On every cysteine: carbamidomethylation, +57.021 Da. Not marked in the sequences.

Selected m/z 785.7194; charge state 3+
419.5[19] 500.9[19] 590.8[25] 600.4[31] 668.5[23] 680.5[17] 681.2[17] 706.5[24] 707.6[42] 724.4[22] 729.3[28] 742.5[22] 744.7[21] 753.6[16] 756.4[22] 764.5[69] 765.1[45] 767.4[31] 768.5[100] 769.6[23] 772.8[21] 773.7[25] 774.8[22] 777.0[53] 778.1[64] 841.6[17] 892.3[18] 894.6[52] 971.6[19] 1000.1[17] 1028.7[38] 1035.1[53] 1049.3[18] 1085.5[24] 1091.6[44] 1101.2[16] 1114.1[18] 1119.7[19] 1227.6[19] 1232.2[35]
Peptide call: SVNESLNNLFITEEDYQALR
Probability correct: 25%
Precursor neutral mass: 2354.136 Da
What each peak is: y7 894.6, y18^2 1085.5, b9 971.6

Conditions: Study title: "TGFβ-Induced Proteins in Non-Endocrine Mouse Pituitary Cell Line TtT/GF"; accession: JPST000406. Sample: Mus musculus. Sample conditions: strain: TtT/GF; material: cultured cells; silac mix: vehicle (light) and TGFβ (heavy); fraction: fraction 2. Cleavage enzyme: trypsin. Source instrument: LTQ Orbitrap. Fragment masses are of low resolution, good to about 0.5 m/z.